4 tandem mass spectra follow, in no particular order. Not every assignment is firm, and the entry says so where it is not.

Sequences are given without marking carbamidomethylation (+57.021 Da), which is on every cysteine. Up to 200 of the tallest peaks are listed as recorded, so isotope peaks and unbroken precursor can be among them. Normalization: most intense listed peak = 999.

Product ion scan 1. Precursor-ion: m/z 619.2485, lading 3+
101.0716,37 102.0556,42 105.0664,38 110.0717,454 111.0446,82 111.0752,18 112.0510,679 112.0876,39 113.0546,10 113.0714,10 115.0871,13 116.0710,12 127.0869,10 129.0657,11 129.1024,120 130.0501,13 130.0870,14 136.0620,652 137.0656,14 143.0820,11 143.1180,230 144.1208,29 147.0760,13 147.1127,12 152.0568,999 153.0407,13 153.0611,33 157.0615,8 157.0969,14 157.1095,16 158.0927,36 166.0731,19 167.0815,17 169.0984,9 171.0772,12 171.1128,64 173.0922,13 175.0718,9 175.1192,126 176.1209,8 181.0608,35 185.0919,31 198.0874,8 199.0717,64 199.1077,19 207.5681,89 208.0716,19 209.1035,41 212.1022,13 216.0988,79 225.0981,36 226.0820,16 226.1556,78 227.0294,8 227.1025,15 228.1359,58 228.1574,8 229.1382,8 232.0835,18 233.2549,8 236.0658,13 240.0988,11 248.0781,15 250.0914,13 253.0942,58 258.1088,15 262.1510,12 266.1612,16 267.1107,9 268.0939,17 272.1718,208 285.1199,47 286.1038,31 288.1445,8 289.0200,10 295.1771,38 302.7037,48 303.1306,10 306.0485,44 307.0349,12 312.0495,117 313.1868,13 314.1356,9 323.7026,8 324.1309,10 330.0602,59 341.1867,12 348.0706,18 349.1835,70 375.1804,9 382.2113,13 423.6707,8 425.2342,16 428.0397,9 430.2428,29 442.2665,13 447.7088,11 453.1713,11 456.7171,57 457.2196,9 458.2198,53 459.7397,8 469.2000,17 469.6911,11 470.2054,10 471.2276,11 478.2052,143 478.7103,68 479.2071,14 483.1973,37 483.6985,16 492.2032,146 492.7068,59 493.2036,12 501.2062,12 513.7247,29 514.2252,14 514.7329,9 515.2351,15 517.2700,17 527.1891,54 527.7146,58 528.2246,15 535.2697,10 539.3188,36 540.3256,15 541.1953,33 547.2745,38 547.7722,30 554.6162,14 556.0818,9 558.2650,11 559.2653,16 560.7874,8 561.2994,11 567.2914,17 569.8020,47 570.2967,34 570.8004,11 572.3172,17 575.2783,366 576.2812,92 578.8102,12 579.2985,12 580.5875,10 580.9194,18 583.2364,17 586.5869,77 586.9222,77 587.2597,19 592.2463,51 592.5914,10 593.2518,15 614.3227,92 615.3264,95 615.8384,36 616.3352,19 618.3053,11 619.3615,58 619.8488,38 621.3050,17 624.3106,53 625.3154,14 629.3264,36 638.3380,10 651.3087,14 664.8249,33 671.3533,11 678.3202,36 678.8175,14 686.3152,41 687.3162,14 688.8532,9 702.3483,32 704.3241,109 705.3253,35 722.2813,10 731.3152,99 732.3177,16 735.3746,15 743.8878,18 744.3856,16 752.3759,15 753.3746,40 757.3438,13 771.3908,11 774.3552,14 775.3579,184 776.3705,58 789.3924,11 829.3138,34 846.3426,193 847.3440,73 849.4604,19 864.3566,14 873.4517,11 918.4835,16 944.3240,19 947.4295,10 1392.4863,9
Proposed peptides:
1. RS(ph)MTTGDDHAEPESSR, 40%
2. RSMT(ph)TGDDHAEPESSR, 40%
3. RSMTT(ph)GDDHAEPESSR, 20%
The doubt is over which residue is modified.
What each peak is under the best match: imm. E at 102.06 | imm. H at 110.07 | imm. H iso1 at 111.08 | imm. R-NH3 at 112.09 | y1-H2O at 157.11 | y1-NH3 at 158.09 | y1 at 175.12 | y1 iso1 at 176.12 | y2 at 262.15 | y5^2+ at 288.14 | int PES at 314.14 | int DHA at 324.13 | y3 at 349.18 | b8-H3PO4^2+ at 423.67 | y8-H2O^2+ at 447.71 | int DHAE at 453.17 | y8^2+ at 456.72 | y8^2+ iso1 at 457.22 | b4-H3PO4 at 458.22 | b9-H3PO4^2+ at 492.20 | b9-H3PO4^2+ iso1 at 492.71 | b9-H3PO4^2+ iso2 at 493.20 | b10-H3PO4^2+ at 527.71 | b10-H3PO4^2+ iso1 at 528.22 | b9^2+ at 541.20 | y5-NH3 at 558.27 | b5-H3PO4 at 559.27 | y5 at 575.28 | y5 iso1 at 576.28 | precursor-H3PO4^3+ at 586.59 | precursor-H3PO4^3+ iso1 at 586.92 | precursor-H3PO4^3+ iso2 at 587.26 | b11-H3PO4^2+ at 592.25 | y6-H2O at 686.32 | y6-H2O iso1 at 687.32 | y6 at 704.32 | y6 iso1 at 705.33 | b7-H3PO4 at 731.32 | b7-H3PO4 iso1 at 732.32 | y7-H2O at 757.34 | y7 at 775.36 | y7 iso1 at 776.37 | b8-H3PO4 at 846.34 | b8-H3PO4 iso1 at 847.34 | b8 at 944.32

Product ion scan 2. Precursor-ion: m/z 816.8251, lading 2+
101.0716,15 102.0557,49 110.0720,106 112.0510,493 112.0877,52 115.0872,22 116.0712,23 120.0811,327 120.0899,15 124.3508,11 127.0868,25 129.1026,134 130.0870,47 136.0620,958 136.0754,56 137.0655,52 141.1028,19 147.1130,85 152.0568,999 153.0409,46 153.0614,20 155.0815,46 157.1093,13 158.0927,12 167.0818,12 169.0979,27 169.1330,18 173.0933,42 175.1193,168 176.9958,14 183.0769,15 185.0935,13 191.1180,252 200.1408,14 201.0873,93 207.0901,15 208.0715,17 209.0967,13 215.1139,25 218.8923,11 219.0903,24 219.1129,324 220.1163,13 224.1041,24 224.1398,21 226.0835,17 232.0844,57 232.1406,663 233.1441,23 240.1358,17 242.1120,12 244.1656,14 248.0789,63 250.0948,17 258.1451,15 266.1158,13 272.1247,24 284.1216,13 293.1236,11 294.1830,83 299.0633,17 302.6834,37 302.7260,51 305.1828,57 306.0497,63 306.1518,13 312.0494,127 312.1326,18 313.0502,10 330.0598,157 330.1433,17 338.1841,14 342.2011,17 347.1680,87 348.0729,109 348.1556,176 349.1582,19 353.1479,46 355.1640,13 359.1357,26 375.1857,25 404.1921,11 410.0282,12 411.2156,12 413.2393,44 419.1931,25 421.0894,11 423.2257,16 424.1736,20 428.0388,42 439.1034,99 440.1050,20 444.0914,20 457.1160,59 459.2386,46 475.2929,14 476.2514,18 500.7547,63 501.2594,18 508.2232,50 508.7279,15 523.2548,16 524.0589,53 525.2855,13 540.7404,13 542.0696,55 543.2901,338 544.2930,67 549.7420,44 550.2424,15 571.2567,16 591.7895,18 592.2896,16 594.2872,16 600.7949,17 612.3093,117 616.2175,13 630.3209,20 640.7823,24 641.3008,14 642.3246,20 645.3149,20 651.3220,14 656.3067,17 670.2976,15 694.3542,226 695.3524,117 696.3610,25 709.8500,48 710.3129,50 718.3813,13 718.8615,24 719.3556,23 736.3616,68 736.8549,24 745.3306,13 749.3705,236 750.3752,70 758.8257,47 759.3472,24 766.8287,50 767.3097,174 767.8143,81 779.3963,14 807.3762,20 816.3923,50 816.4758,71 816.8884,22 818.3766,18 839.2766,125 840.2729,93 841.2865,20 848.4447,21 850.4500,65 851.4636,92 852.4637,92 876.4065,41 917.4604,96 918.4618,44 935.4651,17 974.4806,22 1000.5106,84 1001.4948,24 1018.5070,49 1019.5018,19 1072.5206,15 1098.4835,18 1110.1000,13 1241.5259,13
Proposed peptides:
1. FAEATS(ph)VHS(ph)PVDGR, 55%
2. FAEAT(ph)SVHS(ph)PVDGR, 40%
The doubt is over which residue is modified.
What each peak is under the best match: imm. E at 102.06 | imm. H at 110.07 | imm. R-NH3 at 112.09 | imm. F at 120.08 | y1-H2O at 157.11 | y1-NH3 at 158.09 | y1 at 175.12 | a2 at 191.12 | y2-NH3 at 215.11 | b2 at 219.11 | b2 iso1 at 220.12 | y2 at 232.14 | y2 iso1 at 233.14 | int AEA at 272.12 | b3-H2O at 330.14 | y3 at 347.17 | b3 at 348.16 | b3 iso1 at 349.16 | y7-H3PO4^2+ at 375.19 | b4 at 419.19 | y7^2+ at 424.17 | y9-H3PO4^2+ at 508.22 | y9-H3PO4^2+ iso1 at 508.73 | y5 at 543.29 | y5 iso1 at 544.29 | y6-H3PO4 at 612.31 | y7-H3PO4 at 749.37 | y7-H3PO4 iso1 at 750.38 | y8-H3PO4 at 848.44

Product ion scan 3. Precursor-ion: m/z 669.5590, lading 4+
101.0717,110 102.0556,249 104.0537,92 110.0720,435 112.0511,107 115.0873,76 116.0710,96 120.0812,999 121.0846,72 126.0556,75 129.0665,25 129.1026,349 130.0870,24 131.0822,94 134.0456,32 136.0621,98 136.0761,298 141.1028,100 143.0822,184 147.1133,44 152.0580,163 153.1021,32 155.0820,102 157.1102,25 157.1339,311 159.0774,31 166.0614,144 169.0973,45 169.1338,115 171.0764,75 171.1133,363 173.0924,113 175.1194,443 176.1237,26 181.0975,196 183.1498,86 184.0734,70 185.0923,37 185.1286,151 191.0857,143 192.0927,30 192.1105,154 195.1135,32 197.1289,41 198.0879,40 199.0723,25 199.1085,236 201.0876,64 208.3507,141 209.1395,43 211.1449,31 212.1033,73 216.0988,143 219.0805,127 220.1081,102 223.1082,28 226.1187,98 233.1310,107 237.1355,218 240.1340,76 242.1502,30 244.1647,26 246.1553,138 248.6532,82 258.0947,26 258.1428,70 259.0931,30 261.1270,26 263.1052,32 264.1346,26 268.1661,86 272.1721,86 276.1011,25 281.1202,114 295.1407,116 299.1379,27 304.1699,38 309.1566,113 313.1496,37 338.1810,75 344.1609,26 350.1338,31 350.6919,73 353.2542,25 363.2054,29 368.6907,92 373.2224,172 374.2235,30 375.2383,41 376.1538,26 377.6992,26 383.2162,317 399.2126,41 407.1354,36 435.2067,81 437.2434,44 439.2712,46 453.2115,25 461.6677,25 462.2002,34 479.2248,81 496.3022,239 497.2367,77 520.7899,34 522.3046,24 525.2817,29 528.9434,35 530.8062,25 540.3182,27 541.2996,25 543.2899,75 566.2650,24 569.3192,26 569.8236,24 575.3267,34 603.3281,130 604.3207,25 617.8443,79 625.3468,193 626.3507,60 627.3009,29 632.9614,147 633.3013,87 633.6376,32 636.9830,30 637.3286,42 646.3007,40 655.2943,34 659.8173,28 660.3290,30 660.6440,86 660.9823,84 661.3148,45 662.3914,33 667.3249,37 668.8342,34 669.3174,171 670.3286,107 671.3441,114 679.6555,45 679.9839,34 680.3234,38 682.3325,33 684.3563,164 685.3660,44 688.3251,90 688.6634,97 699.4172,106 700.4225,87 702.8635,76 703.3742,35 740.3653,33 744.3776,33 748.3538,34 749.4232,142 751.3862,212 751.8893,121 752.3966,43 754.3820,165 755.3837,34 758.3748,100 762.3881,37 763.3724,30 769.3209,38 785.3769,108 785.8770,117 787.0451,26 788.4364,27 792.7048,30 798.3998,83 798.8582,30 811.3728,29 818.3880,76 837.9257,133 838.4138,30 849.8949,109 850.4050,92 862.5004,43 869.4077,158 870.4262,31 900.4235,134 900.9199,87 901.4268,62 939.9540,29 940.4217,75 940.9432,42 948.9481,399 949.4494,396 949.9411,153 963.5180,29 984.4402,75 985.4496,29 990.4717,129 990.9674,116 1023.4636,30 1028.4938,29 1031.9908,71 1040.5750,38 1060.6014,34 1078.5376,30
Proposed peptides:
1. IAPTNTT(ph)PTEGRGPAFDDEELHAR, 85%
2. IAPT(ph)NTTPTEGRGPAFDDEELHAR, 5%
3. IAPTNT(ph)TPTEGRGPAFDDEELHAR, 5%
The doubt is over which residue is modified.
Modified residues: phosphorylation on T7 | Cleavages seen: 14 of 23
What each peak is under the best match: imm. E at 102.06 | imm. H at 110.07 | imm. F at 120.08 | imm. F iso1 at 121.08 | y1-H2O at 157.11 | a2 at 157.13 | y1 at 175.12 | y1 iso1 at 176.12 | b2 at 185.13 | y3^2+ at 192.11 | int GPA at 226.12 | y4-NH3^2+ at 240.13 | y2 at 246.16 | y4^2+ at 248.65 | int PTN-H2O at 295.14 | y5-H2O^2+ at 304.17 | int PTN at 313.15 | y6-H2O^2+ at 368.69 | y6^2+ at 377.70 | y7^2+ at 435.21 | y4 at 496.30 | y9^2+ at 566.27 | y5 at 625.35 | y5 iso1 at 626.35 | y17^3+ at 632.96 | y17^3+ iso1 at 633.30 | y17^3+ iso2 at 633.64 | y13-NH3^2+ at 748.35 | y6 at 754.38 | y6 iso1 at 755.38 | y14^2+ at 785.38 | y14^2+ iso1 at 785.88 | y15^2+ at 849.89 | y15^2+ iso1 at 850.41 | y7 at 869.41 | y16^2+ at 900.42 | y16^2+ iso1 at 900.92 | y16^2+ iso2 at 901.43 | y17-H2O^2+ at 939.95 | y17-NH3^2+ at 940.42 | y17^2+ at 948.95 | y17^2+ iso1 at 949.45 | y17^2+ iso2 at 949.94 | y8 at 984.44 | y8 iso1 at 985.45 | y18-H3PO4^2+ at 990.47 | y18-H3PO4^2+ iso1 at 990.97

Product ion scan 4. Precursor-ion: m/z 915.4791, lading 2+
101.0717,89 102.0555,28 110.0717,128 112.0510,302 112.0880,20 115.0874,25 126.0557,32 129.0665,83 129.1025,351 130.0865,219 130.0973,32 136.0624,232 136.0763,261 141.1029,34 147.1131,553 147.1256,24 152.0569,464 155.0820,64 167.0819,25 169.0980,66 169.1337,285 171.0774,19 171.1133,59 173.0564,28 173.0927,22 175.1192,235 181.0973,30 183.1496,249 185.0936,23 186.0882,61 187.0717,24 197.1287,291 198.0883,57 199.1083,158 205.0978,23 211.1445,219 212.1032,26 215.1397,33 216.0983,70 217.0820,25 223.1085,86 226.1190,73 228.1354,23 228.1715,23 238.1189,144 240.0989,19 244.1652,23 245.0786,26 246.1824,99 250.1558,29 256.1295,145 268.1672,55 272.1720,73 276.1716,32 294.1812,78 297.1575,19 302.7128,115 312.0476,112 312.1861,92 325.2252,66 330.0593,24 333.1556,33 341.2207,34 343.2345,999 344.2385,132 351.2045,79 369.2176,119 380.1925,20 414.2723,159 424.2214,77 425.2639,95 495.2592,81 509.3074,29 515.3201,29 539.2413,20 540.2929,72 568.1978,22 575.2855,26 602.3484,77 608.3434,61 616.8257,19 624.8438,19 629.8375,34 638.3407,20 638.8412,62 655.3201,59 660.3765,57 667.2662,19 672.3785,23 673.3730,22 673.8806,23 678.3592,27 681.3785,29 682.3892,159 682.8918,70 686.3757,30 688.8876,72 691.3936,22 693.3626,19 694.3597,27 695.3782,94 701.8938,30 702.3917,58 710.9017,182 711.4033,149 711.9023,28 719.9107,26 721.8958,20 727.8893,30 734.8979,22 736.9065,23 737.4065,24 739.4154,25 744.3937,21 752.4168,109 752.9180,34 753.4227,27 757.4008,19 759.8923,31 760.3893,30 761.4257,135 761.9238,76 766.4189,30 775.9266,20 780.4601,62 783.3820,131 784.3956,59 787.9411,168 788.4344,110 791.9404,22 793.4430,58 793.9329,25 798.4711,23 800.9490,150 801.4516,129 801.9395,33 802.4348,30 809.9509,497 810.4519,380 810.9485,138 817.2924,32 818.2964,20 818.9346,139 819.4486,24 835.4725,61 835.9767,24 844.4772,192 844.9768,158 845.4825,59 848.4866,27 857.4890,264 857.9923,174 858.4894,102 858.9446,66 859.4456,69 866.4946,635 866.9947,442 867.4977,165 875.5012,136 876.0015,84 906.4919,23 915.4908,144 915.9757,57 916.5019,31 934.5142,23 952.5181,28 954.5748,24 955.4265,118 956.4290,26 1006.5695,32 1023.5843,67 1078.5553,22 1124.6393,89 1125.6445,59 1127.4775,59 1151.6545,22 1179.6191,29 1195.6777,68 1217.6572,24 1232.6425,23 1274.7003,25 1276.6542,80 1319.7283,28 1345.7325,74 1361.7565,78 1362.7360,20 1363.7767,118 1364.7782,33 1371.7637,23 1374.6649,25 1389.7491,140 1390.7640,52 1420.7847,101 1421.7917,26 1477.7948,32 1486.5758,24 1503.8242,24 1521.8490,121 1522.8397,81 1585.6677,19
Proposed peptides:
1. IPTGPAATS(ph)RPVSTAPVK, 50%
2. IPTGPAATSRPVS(ph)TAPVK, 35%
3. IPTGPAAT(ph)SRPVSTAPVK, 10%
The doubt is over which residue is modified.
What each peak is under the best match: imm. R-NH3 at 112.09 | y1-H2O at 129.10 | y1-NH3 at 130.09 | int PA-CO at 141.10 | y1 at 147.11 | int GP at 155.08 | int PA at 169.10 | int PV-CO at 169.13 | int PT-CO at 171.11 | int AT at 173.09 | int PT-H2O at 181.10 | a2 at 183.15 | int PV at 197.13 | int PT at 199.11 | b2 at 211.14 | int GPA at 226.12 | y2-H2O at 228.17 | int PTG-H2O at 238.12 | y2 at 246.18 | int PTG at 256.13 | int APV at 268.17 | b3-H2O at 294.18 | int GPAA at 297.16 | y3-H2O at 325.23 | a4 at 341.22 | y3 at 343.23 | y3 iso1 at 344.24 | b4-H2O at 351.20 | b4 at 369.22 | y4 at 414.27 | int PTGPA at 424.22 | int PTGPAA at 495.26 | y5 at 515.32 | y6 at 602.35 | b7 at 608.34 | y14-H3PO4^2+ at 682.39 | y14-H3PO4^2+ iso1 at 682.89 | b15-H3PO4^2+ at 695.38 | y15-H3PO4^2+ at 710.90 | y15-H3PO4^2+ iso1 at 711.40 | y15-H3PO4^2+ iso2 at 711.90 | y15^2+ at 759.89 | y15^2+ iso1 at 760.39 | y16-H3PO4^2+ at 761.43 | y16-H3PO4^2+ iso1 at 761.92 | y8-H2O at 780.46 | b17-H3PO4^2+ at 793.44 | b17-H3PO4^2+ iso1 at 793.93 | y8 at 798.47 | y17-H3PO4^2+ at 809.95 | y17-H3PO4^2+ iso1 at 810.45 | y17-H3PO4^2+ iso2 at 810.95 | y17^2+ at 858.94 | y17^2+ iso1 at 859.45 | precursor-H3PO4^2+ at 866.49 | precursor-H3PO4^2+ iso1 at 866.99 | precursor-H3PO4^2+ iso2 at 867.50 | precursor^2+ at 915.49 | b10-H3PO4 at 934.51 | y9 at 954.57 | y10-H3PO4 at 1023.58 | y11-H3PO4 at 1124.64 | y11-H3PO4 iso1 at 1125.64 | y12-H3PO4 at 1195.68 | b13-H3PO4 at 1217.66 | y14-H3PO4 at 1363.78 | y14-H3PO4 iso1 at 1364.78 | b15-H3PO4 at 1389.75 | b15-H3PO4 iso1 at 1390.76 | y15-H3PO4 at 1420.78 | y15-H3PO4 iso1 at 1421.79 | y16-H3PO4 at 1521.85 | y16-H3PO4 iso1 at 1522.84

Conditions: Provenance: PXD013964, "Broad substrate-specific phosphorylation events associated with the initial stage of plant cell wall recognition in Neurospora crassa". The sample derives from Neurospora crassa. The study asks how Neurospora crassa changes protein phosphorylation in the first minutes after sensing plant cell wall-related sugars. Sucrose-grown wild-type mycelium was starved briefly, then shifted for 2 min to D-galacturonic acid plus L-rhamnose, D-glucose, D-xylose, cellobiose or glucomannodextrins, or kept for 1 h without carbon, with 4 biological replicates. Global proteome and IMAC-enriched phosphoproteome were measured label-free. Instrument | Q Exactive.